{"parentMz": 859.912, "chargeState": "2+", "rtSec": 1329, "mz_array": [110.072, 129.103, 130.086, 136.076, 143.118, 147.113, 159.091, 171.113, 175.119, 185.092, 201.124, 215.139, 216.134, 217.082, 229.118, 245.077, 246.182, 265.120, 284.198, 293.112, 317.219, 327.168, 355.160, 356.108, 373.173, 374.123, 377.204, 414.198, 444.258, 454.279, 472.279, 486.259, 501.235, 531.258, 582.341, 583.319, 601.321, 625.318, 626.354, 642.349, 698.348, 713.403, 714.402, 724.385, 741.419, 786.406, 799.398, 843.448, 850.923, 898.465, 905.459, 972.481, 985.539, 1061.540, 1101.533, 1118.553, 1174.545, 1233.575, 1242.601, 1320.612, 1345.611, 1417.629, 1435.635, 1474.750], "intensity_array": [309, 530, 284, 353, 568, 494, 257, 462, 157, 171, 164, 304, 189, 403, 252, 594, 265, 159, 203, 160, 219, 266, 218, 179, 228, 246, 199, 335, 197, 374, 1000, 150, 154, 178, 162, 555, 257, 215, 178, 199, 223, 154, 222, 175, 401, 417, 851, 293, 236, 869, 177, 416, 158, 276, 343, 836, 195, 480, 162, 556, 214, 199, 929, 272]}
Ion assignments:
m/z 147.11: y1 +K
m/z 317.22: y3 +GI
m/z 454.28: y4 +H
m/z 583.32: y5 +E
m/z 698.35: y6 +D
m/z 799.40: y7 +T
m/z 898.47: y8 +V
m/z 1061.54: y9 +Y
m/z 1118.55: y10 +G
m/z 1233.58: y11 +D
m/z 1320.61: y12 +S
m/z 1435.64: y13 +D
m/z 171.11: b2 +GL
m/z 284.20: b3 +I
m/z 486.26: b5 +DS
m/z 129.10: y1-H2O
m/z 130.09: y1-NH3
m/z 1101.53: y10-NH3
m/z 1417.63: y13-H2O
m/z 143.12: a2
m/z 201.12: internal-VT
m/z 217.08: internal-TD
m/z 229.12: internal-ID
m/z 245.08: internal-DE
m/z 110.07: immonium H
m/z 136.08: immonium Y
Hits:
1) GLIDSDGYVTDEHGIK (confidence 0.99)
Elemental formula: C74H115N19O28
Bonds covered: 13 of 15
Source protein: V-type proton ATPase catalytic subunit A (VMA1, P17255)
Residues: 604-619
Protein's organism: Saccharomyces cerevisiae
Precursor neutral mass: 1717.809 Da

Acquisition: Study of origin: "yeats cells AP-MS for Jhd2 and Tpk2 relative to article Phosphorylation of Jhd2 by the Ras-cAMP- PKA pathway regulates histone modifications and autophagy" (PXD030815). Species of origin: Saccharomyces cerevisiae. Sample conditions: material: affinity-purified protein complexes from cell lysate; medium: YPD rich medium; time: grown to OD600 1.0; extract: anti-FLAG or IgG bead affinity purification, on-bead trypsin digest. The peptides result from digestion with trypsin. Precursors were fragmented using HCD; instrument: Q Exactive HF.